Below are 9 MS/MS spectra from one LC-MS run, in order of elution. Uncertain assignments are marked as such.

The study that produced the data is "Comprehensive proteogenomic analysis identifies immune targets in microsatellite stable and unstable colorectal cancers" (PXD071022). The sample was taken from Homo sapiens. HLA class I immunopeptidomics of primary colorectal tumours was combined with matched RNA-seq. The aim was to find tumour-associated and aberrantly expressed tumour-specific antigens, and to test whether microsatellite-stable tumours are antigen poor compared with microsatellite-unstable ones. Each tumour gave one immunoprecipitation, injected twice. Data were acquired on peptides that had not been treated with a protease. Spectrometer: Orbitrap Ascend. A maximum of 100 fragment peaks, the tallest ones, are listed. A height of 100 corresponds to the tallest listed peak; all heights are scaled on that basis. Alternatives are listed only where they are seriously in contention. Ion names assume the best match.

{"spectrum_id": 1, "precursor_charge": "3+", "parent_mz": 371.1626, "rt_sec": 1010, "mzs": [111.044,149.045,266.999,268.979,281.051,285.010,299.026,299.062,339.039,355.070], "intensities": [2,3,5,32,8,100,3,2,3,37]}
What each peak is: no assignments
Putative peptide: no reliable match

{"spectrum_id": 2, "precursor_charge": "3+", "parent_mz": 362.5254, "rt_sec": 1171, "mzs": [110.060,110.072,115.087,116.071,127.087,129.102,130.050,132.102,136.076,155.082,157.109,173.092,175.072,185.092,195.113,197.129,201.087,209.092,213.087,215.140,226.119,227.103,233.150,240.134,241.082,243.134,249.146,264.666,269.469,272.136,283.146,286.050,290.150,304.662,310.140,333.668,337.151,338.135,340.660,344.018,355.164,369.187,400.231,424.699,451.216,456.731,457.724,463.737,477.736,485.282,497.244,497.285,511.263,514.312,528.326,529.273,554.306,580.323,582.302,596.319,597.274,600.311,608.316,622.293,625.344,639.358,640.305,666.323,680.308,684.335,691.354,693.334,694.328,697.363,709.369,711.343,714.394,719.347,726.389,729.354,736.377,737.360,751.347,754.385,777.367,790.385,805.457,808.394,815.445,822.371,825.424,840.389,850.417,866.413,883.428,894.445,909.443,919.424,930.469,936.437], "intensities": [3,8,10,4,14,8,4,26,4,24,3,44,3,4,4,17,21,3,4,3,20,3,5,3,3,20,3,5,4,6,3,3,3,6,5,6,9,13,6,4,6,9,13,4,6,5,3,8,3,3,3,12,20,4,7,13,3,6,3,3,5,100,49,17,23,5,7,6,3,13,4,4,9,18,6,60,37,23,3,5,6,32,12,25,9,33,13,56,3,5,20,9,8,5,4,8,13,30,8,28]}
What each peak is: no assignments
Putative peptide: unknown

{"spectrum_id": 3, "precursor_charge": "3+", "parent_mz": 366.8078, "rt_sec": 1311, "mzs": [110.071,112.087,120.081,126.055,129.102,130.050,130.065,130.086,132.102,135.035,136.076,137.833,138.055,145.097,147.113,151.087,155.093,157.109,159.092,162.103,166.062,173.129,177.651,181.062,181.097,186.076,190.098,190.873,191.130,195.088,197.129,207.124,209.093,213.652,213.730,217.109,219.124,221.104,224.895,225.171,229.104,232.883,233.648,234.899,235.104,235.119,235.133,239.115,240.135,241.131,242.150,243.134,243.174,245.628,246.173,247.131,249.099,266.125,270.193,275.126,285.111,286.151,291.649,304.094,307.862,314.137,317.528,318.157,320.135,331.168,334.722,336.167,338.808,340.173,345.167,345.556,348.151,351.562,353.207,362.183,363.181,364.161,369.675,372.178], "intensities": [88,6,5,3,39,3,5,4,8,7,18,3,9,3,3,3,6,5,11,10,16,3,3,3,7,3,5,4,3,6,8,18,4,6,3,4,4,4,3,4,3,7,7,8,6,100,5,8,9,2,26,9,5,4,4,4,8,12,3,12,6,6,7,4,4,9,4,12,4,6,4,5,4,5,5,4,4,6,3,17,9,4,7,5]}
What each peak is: no assignments
Putative peptide: unassigned

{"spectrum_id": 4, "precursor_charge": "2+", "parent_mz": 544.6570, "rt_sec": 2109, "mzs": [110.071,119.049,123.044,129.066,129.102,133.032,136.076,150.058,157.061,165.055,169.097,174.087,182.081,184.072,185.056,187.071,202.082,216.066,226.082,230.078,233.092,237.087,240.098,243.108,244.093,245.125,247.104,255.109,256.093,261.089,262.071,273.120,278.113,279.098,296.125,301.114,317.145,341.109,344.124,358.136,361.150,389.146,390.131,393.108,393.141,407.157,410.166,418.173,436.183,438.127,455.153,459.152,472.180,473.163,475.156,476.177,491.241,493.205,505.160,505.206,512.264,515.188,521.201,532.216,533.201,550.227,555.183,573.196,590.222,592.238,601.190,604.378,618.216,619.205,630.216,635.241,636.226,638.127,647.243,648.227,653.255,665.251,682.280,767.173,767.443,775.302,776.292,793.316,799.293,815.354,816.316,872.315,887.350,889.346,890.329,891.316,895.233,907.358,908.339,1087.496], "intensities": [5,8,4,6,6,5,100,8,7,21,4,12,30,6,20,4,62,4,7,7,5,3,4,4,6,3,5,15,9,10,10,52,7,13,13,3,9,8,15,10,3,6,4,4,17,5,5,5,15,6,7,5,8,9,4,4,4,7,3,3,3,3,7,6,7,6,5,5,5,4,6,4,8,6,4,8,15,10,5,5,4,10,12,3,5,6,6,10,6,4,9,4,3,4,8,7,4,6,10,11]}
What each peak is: no assignments
Putative peptide: none found
Part of the spectrum fits: NSAYGGDQNY/2 at m/z 544.72, with 182.081 = y1, 202.082 = b2, 273.120 = b3, 296.125 = y2, 436.183 = b4, 493.205 = b5, 550.227 = b6, 653.255 = y6, 665.251 = b7, 793.316 = b8, 816.316 = y7, 887.350 = y8, 907.358 = b9

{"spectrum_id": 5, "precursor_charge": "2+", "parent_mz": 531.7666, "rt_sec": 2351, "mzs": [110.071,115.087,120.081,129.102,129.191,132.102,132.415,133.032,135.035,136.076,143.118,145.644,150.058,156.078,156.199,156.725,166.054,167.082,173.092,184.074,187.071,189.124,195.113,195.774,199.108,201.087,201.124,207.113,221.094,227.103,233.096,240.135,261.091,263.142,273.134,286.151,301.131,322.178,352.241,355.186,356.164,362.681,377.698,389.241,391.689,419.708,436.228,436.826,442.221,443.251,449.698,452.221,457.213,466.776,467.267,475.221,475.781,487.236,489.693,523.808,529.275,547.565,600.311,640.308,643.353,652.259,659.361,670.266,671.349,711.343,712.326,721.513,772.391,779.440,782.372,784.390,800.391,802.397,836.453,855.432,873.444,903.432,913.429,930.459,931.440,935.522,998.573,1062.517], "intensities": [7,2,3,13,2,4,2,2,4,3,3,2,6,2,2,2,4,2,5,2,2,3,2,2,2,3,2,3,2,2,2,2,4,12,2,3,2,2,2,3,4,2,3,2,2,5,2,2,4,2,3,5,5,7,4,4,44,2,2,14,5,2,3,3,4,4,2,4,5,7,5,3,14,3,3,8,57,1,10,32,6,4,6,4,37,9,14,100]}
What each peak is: 132.102 = y1, 263.142 = y2, 286.151 = b2, 391.689 = b7-H2O++, 457.213 = b8-H2O++, 529.275 = b4, 600.311 = b5, 643.353 = a6, 671.349 = b6, 772.391 = a7, 782.372 = b7-H2O, 800.391 = b7, 903.432 = a8, 913.429 = b8-H2O, 931.440 = b8
Putative peptide: REKDAAEML 90%
Order taken from the database: R1-E2, K3-D4

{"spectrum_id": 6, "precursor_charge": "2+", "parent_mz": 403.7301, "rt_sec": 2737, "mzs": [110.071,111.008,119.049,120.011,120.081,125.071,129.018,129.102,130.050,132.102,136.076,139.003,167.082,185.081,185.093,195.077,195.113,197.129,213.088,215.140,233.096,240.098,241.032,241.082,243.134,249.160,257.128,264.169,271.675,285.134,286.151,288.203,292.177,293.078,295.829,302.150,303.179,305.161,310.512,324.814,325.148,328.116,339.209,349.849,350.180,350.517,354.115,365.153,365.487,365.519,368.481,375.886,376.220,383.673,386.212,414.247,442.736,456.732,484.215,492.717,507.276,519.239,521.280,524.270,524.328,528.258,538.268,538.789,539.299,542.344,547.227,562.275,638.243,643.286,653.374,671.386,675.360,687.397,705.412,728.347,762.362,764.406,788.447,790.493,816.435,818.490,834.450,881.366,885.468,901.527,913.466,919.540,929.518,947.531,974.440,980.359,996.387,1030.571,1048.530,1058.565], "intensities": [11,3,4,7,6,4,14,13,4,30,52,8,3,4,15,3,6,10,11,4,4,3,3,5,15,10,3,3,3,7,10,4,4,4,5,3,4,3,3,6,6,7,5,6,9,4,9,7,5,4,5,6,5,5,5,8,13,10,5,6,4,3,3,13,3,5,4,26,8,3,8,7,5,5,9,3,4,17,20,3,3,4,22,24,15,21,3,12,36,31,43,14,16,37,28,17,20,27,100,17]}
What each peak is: no assignments
Putative peptide: no confident match

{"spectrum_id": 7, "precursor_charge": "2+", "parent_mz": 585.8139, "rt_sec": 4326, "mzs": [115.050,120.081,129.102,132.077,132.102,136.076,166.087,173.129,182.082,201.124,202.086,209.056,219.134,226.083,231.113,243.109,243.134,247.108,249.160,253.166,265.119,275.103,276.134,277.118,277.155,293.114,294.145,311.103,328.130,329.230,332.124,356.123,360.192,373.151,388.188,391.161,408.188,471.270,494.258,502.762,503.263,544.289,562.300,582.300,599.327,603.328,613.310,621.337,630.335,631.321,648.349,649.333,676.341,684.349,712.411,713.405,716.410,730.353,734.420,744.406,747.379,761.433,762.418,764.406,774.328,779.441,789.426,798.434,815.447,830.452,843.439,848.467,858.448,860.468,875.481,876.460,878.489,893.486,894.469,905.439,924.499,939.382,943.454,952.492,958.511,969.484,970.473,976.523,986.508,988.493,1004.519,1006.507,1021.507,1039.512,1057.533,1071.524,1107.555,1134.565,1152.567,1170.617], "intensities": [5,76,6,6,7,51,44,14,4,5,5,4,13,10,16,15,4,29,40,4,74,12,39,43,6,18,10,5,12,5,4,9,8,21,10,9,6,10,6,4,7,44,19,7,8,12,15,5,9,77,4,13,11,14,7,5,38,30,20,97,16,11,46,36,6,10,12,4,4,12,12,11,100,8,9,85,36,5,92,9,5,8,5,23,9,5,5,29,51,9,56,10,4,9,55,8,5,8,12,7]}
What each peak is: 132.102 = y1, 136.076 = imm Y, 201.124 = y2-H2O, 219.134 = y2, 249.160 = a2, 277.155 = b2, 388.188 = b3-H2O, 648.349 = a5, 676.341 = b5, 761.433 = a6, 789.426 = b6, 876.460 = y7-H2O, 894.469 = y7, 924.499 = a7, 952.492 = b7, 1021.507 = b8-H2O, 1057.533 = y8, 1170.617 = precursor
Putative peptide: IYENRIYSL 95%
Order taken from the database: E3-R5
Looks chimeric with: EYIRSLNQF/2 at m/z 585.30, with 166.087 = y1, 293.114 = b2, 294.145 = y2, 408.188 = y3, 562.300 = b4, 649.333 = b5, 762.418 = b6, 764.406 = y6, 1004.519 = b8

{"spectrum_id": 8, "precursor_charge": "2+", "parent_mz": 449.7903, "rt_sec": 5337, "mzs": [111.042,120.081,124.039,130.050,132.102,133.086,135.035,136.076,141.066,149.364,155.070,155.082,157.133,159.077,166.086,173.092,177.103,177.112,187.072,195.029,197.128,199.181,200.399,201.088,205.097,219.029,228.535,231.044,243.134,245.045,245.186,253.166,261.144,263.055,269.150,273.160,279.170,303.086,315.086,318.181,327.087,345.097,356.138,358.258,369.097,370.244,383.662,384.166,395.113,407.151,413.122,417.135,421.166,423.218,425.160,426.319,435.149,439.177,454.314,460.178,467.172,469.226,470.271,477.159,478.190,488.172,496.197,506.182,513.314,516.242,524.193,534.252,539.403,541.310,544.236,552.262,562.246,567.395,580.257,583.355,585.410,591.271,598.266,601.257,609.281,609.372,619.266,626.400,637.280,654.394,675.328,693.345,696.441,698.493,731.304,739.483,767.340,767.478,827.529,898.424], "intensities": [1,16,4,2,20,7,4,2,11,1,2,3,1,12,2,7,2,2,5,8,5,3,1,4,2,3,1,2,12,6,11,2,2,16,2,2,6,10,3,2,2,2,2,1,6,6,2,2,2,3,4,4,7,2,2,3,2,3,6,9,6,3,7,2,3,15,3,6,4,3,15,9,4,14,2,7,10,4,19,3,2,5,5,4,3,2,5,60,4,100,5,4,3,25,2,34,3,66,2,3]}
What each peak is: 132.102 = y1, 173.092 = a2, 201.088 = b2, 245.186 = y2, 454.314 = int. LARL, 513.314 = a5, 541.310 = b5, 585.410 = y5, 626.400 = a6, 654.394 = b6, 698.493 = y6, 739.483 = a7, 767.478 = b7
Putative peptide: EALARLLL 60% or another sequence or form 40%

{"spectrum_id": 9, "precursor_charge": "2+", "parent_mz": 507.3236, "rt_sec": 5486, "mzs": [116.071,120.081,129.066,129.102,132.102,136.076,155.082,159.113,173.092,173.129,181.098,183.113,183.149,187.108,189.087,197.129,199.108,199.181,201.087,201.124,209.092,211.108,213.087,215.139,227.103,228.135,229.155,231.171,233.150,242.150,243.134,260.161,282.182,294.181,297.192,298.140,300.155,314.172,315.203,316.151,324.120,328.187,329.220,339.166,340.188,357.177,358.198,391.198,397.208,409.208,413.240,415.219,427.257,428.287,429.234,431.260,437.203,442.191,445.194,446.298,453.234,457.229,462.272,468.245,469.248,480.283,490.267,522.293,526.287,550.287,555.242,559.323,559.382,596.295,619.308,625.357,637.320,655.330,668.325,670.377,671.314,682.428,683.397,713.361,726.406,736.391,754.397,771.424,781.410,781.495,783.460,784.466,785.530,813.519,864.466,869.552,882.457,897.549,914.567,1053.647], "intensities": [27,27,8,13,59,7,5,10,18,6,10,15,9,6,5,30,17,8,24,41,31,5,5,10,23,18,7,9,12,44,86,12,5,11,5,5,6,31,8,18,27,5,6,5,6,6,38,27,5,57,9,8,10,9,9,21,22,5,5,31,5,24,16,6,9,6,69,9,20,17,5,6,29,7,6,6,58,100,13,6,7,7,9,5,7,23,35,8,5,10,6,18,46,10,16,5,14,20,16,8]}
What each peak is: 132.102 = y1, 201.124 = a2, 211.108 = b2-H2O, 215.139 = y2-H2O, 233.150 = y2, 300.155 = b3, 413.240 = b4, 682.428 = b6, 781.495 = b7, 785.530 = y7, 897.549 = y8-NH3, 914.567 = y8
Putative peptide: VEAIRLVTL 90%
Order taken from the database: R5-L6